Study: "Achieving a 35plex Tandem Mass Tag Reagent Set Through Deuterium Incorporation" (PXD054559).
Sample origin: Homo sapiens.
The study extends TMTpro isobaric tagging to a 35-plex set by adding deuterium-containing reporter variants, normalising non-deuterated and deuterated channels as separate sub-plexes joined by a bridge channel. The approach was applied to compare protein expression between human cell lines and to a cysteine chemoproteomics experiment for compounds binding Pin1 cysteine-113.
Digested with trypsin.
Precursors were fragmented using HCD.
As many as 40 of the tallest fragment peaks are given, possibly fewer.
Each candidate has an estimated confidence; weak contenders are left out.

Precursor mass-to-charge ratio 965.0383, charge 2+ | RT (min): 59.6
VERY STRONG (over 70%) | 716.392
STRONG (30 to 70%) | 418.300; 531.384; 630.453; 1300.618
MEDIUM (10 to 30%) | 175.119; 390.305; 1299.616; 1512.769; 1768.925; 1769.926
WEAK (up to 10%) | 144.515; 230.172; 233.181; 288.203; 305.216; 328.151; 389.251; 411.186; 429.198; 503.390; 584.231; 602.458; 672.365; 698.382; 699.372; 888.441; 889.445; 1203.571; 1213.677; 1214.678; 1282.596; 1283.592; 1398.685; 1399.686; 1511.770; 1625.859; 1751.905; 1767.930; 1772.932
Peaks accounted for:
716.392 y6
531.384 b2
418.300 b1
630.453 b3
1299.616 y12
175.119 y1
390.305 a1
305.216 intact tag
389.251 y3
584.231 internal PANEGD
602.458 a3
699.372 y6-NH3
888.441 y8
503.390 a2
698.382 y6-H2O
1213.677 b9
1398.685 y13
1283.592 y12-NH3+i
429.198 internal PTET
1282.596 y12-NH3
1511.770 y14
288.203 y2
328.151 internal PTE
Candidate peptides:
1. (tmtpro)-LLVPANEGDPTETLR [0.99]
PTMs: a TMTpro tag on the N-terminus
Molecular formula: C78[13C]7H142N20[15N]2O28
Calculated mass: 1928.0539 Da
Precursor error: +4.2 ppm
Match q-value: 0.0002
Protein match: Tumor necrosis factor receptor superfamily member 10B (TNFRSF10B, O14763)
Protein's organism: Homo sapiens